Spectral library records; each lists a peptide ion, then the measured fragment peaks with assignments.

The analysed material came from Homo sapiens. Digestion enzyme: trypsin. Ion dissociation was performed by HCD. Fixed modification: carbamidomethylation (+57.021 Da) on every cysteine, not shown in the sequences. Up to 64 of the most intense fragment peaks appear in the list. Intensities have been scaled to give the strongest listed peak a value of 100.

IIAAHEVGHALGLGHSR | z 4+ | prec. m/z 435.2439
#1 1004.5345; 4.03 [y10]
#2 857.4966; 3.12
#3 810.4614; 22.40 [y8]
#4 743.4408; 100.00
#5 739.4222; 37.06 [y7]
#6 720.8779; 3.31 [y14++]
#7 703.3730; 11.67
#8 702.3388; 3.40
#9 687.3801; 12.78
#10 685.3578; 9.78 [y13++]
#11 672.4052; 8.81
#12 669.3696; 14.98
#13 631.2996; 3.69
#14 627.3566; 20.89
#15 626.3378; 61.18 [y6]
#16 616.8269; 9.33 [y12++]
#17 616.3377; 8.20
#18 607.8259; 3.45 [y12-H2O++]
#19 600.3469; 9.48
#20 599.3693; 4.58
#21 572.3522; 8.22
#22 569.3167; 8.78 [y5]
#23 552.3086; 3.19 [y11++]
#24 504.5976; 13.53 [y15+++]
#25 503.2576; 38.99
#26 501.2795; 24.35
#27 492.9241; 3.34
#28 480.9178; 3.71 [y14+++]
#29 479.7815; 4.16
#30 473.2855; 7.35
#31 456.2317; 25.56 [y4]
#32 443.7292; 3.44
#33 429.7357; 3.24
#34 426.7681; 3.11
#35 408.2112; 12.40
#36 400.2644; 3.35
#37 399.2112; 8.34 [y3]
#38 394.2148; 9.14
#39 388.1954; 4.66
#40 387.1872; 18.95
#41 351.6696; 31.96
#42 347.1685; 9.64
#43 337.6727; 21.36
#44 316.1513; 12.29
#45 302.1526; 3.85
#46 280.6325; 10.29
#47 280.1403; 4.32 [int AAH]
#48 272.1708; 10.49
#49 267.1086; 3.90
#50 262.1529; 4.08 [y2]
#51 244.1652; 9.50
#52 227.1758; 4.87 [b2]
#53 209.1034; 7.62
#54 201.1230; 4.49
#55 200.1083; 3.14 [y3++]
#56 199.1806; 44.85 [a2]
#57 185.1288; 4.61
#58 175.1189; 19.90 [y1]
#59 173.1286; 9.00
#60 159.0917; 4.63
#61 157.1338; 8.75
#62 147.1126; 4.63
#63 136.0758; 7.67
#64 129.1020; 11.25
Est. probability: 99%

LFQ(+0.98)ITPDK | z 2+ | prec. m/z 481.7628
#1 849.4340; 43.60 [y7]
#2 848.4518; 2.08
#3 831.4315; 1.87 [y7-H2O]
#4 813.4089; 1.06
#5 702.3658; 92.33 [y6]
#6 701.3804; 3.23 [b6]
#7 684.3550; 28.08 [b6-NH3]
#8 671.4174; 2.38
#9 666.3456; 1.88
#10 658.3447; 1.03
#11 573.3238; 26.37 [y5]
#12 557.3721; 1.83
#13 555.3142; 5.29 [y5-H2O]
#14 491.2467; 2.23 [int FQ(+0.98)IT]
#15 463.8046; 1.17
#16 460.2397; 33.37 [y4]
#17 444.2916; 6.27
#18 442.2287; 5.78 [y4-H2O]
#19 425.8276; 2.19
#20 425.2226; 3.03 [y7++]
#21 416.2154; 5.31 [y7-H2O++]
#22 407.8157; 1.04
#23 390.2019; 9.41 [b3]
#24 389.1447; 2.15
#25 380.9339; 3.15
#26 359.1920; 97.90 [y3]
#27 350.9787; 1.92
#28 342.1896; 1.87
#29 341.1812; 8.07 [y3-H2O]
#30 326.1717; 4.08
#31 314.1335; 3.38 [int TPD]
#32 277.1182; 10.46 [int FQ(+0.98)]
#33 265.1182; 1.17
#34 262.1390; 7.29 [y2]
#35 261.1595; 31.62 [b2]
#36 249.1230; 6.77 [int FQ(+0.98)-CO]
#37 244.1288; 1.07 [y2-H2O]
#38 243.1336; 2.87 [int Q(+0.98)I]
#39 233.1646; 100.00 [a2]
#40 231.0973; 2.56
#41 215.1384; 4.61 [int IT]
#42 213.0865; 6.67 [int PD]
#43 197.1283; 3.49 [int IT-H2O]
#44 175.1189; 2.51
#45 147.1127; 9.60 [y1]
#46 130.0863; 3.36 [y1-NH3]
#47 129.1021; 4.52 [y1-H2O]
#48 120.0809; 63.43 [immonium F]
Est. probability: 99%

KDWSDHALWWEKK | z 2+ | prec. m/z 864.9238
#1 1532.1705; 5.67
#2 1526.6804; 7.60
#3 1454.6425; 30.25 [b11]
#4 1325.6012; 15.34 [b10]
#5 1300.6482; 4.90
#6 1299.6261; 6.11 [y10]
#7 1140.5034; 6.11
#8 1139.5264; 22.44 [b9]
#9 1097.5797; 31.93 [y8]
#10 960.5217; 9.51 [y7]
#11 957.4911; 7.53
#12 954.4510; 4.67
#13 953.4266; 10.50 [b8]
#14 856.4215; 40.03 [prec-NH3++]
#15 855.9151; 25.41 [prec-H2O++]
#16 846.4727; 24.50
#17 840.3623; 18.03 [b7]
#18 800.8765; 33.06 [y12++]
#19 791.8735; 17.31 [b12++]
#20 776.4160; 7.50 [y5]
#21 769.3176; 7.78 [b6]
#22 743.3675; 32.62 [y11++]
#23 727.8228; 8.21 [b11++]
#24 718.3807; 8.82
#25 680.3562; 19.64
#26 670.3707; 19.93
#27 632.2611; 27.45 [b5]
#28 631.3439; 46.58
#29 605.2935; 7.24
#30 604.3514; 8.73
#31 590.3257; 24.01 [y4]
#32 587.2803; 6.11
#33 565.3315; 48.68
#34 560.3047; 41.93
#35 532.3133; 37.44
#36 524.2410; 4.57
#37 518.2601; 38.51
#38 514.3004; 5.50
#39 491.9459; 4.22
#40 473.2365; 5.84
#41 466.2630; 5.58
#42 447.2213; 100.00
#43 419.2247; 40.94
#44 418.2654; 29.72
#45 404.2458; 13.20 [y3]
#46 386.2381; 4.52 [y3-H2O]
#47 376.1842; 26.87
#48 332.1965; 5.79
#49 313.0232; 24.94
#50 305.1805; 77.25
#51 300.1529; 51.93
#52 287.1725; 4.54
#53 284.0069; 6.68
#54 275.2058; 30.25 [y2]
#55 263.1025; 5.65
#56 261.1594; 7.53
#57 244.1287; 6.15 [b2]
#58 240.1322; 8.42
#59 234.1431; 16.72
#60 185.1275; 4.81
#61 159.0911; 7.21 [immonium W]
#62 147.1117; 8.22 [y1]
#63 130.0859; 7.01 [y1-NH3]
#64 129.1020; 48.07 [y1-H2O]
Est. probability: 99%